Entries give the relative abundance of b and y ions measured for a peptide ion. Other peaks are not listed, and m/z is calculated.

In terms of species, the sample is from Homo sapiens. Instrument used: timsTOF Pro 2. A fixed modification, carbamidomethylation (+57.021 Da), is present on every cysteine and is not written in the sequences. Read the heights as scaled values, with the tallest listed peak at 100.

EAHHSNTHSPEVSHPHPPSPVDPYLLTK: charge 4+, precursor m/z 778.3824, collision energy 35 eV
338.146: 77 <b3+>
361.245: 59 <y3+>
457.697: 69 <b8++>
474.329: 68 <y4+>
475.205: 37 <b4+>
501.213: 67 <b9++>
562.237: 51 <b5+>
614.260: 49 <b11++>
663.869: 51 <y12++>
676.280: 54 <b6+>
734.445: 100 <y6+>
775.840: 59 <b14++>
892.896: 47 <b16++>
914.386: 27 <b8+>
1007.026: 62 <y18++>
1045.593: 52 <y9+>
1055.552: 55 <y19++>
1099.068: 55 <y20++>
1229.678: 29 <y11+>

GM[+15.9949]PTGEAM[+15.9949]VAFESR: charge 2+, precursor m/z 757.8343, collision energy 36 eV
262.151: 63 <y2+>
391.194: 46 <y3+>
403.165: 58 <b4+>
460.186: 58 <b5+>
538.262: 25 <y4+>
589.229: 50 <b6+>
609.299: 100 <y5+>
660.266: 38 <b7+>
708.367: 43 <y6+>
807.301: 19 <b8+>
855.403: 42 <y7+>
906.370: 66 <b9+>
926.440: 36 <y8+>
1112.504: 22 <y10+>
1124.475: 84 <b11+>
1213.552: 16 <y11+>
1310.604: 50 <y12+>

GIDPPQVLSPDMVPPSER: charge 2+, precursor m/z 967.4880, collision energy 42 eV
480.245: 48 <b5+>
488.246: 56 <y4+>
585.299: 70 <y5+>
608.304: 82 <b6+>
684.367: 100 <y6+>
707.372: 77 <b7+>
820.456: 56 <b8+>
907.488: 73 <b9+>
1027.488: 57 <y9+>
1114.520: 48 <y10+>
1227.604: 39 <y11+>
1349.677: 53 <b13+>

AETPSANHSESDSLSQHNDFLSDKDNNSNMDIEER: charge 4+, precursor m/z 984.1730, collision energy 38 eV
486.219: 41 <b5+>
546.288: 60 <y4+>
661.315: 59 <y5+>
790.336: 82 <y13++>
792.356: 62 <y6+>
808.358: 74 <b8+>
889.882: 82 <b17++>
890.394: 7 <y15++>
906.399: 100 <y7+>
993.431: 14 <y8+>
1107.474: 43 <y9+>
1146.993: 62 <y19++>

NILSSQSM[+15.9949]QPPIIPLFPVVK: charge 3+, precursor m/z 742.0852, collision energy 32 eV
246.181: 37 <y2+>
341.218: 38 <b3+>
400.257: 51 <y7++>
428.250: 100 <b4+>
442.302: 73 <y4+>
561.868: 35 <y10++>
610.394: 84 <y11++>
643.341: 43 <b6+>
730.373: 48 <b7+>
799.508: 52 <y7+>
877.408: 5 <b8+>
912.592: 27 <y8+>
942.519: 51 <y17++>
999.061: 52 <y18++>
1005.467: 33 <b9+>
1025.676: 35 <y9+>
1122.729: 36 <y10+>

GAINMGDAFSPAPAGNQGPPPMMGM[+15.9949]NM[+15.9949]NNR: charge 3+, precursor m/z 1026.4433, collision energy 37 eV
403.205: 17 <y3+>
487.233: 14 <b5+>
544.255: 60 <b6+>
659.282: 20 <b7+>
662.767: 43 <y11++>
664.283: 52 <y5+>
711.293: 54 <y12++>
730.319: 40 <b8+>
739.804: 50 <y13++>
803.833: 51 <y14++>
868.340: 50 <y7+>
877.387: 38 <b9+>
889.365: 100 <y16++>
964.419: 36 <b10+>
973.410: 46 <y18++>
999.380: 25 <y8+>
1057.455: 47 <y20++>
1061.472: 32 <b11+>
1100.971: 48 <y21++>
1132.509: 41 <b12+>
1174.506: 29 <y22++>
1227.474: 27 <y10+>
1296.048: 55 <y25++>
1300.599: 14 <b14+>
1324.526: 30 <y11+>
1357.620: 43 <b15+>
1418.590: 36 <y27++>

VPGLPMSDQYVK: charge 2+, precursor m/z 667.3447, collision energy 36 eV
254.150: 79 <b3+>
367.234: 77 <b4+>
537.303: 57 <y4+>
739.362: 56 <y6+>
797.386: 85 <b8+>
870.403: 33 <y7+>
925.445: 64 <b9+>
967.455: 52 <y8+>
1080.539: 100 <y9+>
1137.561: 62 <y10+>
1234.614: 42 <y11+>

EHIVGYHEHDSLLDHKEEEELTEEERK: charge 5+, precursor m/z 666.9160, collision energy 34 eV
267.109: 70 <b2+>
380.193: 74 <b3+>
396.198: 88 <y6++>
418.706: 39 <b7++>
432.257: 100 <y3+>
483.227: 77 <b8++>
536.283: 96 <b5+>
551.757: 88 <b9++>
561.299: 49 <y4+>
690.342: 94 <y5+>
699.346: 63 <b6+>
791.389: 89 <y6+>
1057.516: 36 <y17++>

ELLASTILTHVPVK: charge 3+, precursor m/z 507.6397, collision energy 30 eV
243.134: 60 <b2+>
343.234: 40 <y3+>
442.302: 43 <y4+>
547.832: 77 <y10++>
579.361: 39 <y5+>
583.351: 97 <y11++>
639.893: 38 <y12++>
680.409: 100 <y6+>
793.493: 66 <y7+>
906.577: 58 <y8+>
1007.625: 25 <y9+>
1094.657: 30 <y10+>

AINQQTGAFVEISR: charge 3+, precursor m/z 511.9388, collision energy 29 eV
262.151: 28 <y2+>
299.171: 19 <b3+>
302.177: 30 <y5++>
375.235: 19 <y3+>
504.278: 100 <y4+>
603.346: 93 <y5+>
656.336: 29 <b6+>
713.358: 11 <b7+>
750.414: 48 <y6+>
784.395: 16 <b8+>
821.452: 26 <y7+>
878.473: 23 <y8+>
931.463: 19 <b9+>
979.521: 18 <y9+>
1107.579: 16 <y10+>

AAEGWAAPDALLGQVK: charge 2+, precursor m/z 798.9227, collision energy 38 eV
246.181: 58 <y2+>
272.124: 33 <b3+>
329.146: 90 <b4+>
431.261: 36 <y4+>
515.225: 49 <b5+>
544.345: 4 <y5+>
586.262: 81 <b6+>
657.299: 100 <b7+>
657.429: 42 <y6+>
728.466: 36 <y7+>
754.352: 25 <b8+>
843.493: 39 <y8+>
940.546: 94 <y9+>
1011.583: 71 <y10+>
1082.620: 37 <y11+>
1223.605: 51 <b13+>
1268.700: 18 <y12+>
1325.721: 25 <y13+>
1454.764: 28 <y14+>

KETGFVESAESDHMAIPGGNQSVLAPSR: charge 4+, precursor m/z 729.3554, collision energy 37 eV
359.204: 40 <y3+>
396.200: 35 <b7++>
416.214: 31 <b4+>
429.246: 22 <y8++>
430.241: 42 <y4+>
543.325: 100 <y5+>
563.282: 37 <b5+>
591.815: 27 <y12++>
642.393: 28 <y6+>
662.351: 24 <b6+>
683.875: 35 <y14++>
709.315: 43 <b13++>
729.425: 44 <y7+>
774.835: 31 <b14++>
791.393: 35 <b7+>
810.354: 30 <b15++>
857.484: 22 <y8+>
866.896: 43 <b16++>
915.422: 30 <b17++>
972.444: 34 <b19++>
1028.548: 38 <y10+>
1029.465: 18 <b20++>
1186.545: 27 <b23++>
1280.564: 15 <b12+>

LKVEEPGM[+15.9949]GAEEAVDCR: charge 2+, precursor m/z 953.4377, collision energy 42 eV
335.150: 89 <y2+>
549.245: 72 <y4+>
599.340: 69 <b5+>
696.393: 58 <b6+>
749.325: 37 <y6+>
878.367: 100 <y7+>
1286.593: 78 <b12+>
1307.536: 30 <y12+>

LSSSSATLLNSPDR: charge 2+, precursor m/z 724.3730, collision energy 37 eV
201.123: 71 <b2+>
375.187: 87 <b4+>
387.199: 100 <y3+>
474.231: 69 <y4+>
588.274: 89 <y5+>
701.358: 68 <y6+>
747.388: 50 <b8+>
814.442: 52 <y7+>
915.489: 16 <y8+>
986.527: 69 <y9+>
1073.559: 13 <y10+>
1160.591: 49 <y11+>